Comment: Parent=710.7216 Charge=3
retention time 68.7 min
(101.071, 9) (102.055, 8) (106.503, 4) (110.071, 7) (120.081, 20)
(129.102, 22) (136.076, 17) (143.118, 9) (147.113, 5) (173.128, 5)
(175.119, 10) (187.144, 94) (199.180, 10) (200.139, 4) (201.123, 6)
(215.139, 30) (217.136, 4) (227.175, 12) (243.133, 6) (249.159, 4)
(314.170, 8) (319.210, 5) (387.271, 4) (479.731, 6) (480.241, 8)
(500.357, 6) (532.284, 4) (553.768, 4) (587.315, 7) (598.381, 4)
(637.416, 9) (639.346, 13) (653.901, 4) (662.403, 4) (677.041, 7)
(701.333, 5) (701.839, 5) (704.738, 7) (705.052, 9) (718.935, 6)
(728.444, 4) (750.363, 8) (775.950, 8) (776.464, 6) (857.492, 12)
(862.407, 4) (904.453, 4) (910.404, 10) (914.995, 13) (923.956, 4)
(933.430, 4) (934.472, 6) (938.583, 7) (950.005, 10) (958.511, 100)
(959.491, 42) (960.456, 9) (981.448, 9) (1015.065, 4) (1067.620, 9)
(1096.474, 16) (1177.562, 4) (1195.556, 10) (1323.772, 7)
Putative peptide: no peptide assigned

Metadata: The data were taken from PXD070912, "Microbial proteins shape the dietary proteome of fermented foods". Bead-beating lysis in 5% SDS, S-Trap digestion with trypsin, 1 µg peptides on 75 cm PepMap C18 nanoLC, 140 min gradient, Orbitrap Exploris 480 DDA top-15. The sample: material: tempeh; extract: SDS lysate, S-Trap tryptic peptides. The protease used was trypsin. Measured on Orbitrap Exploris 480 (HCD).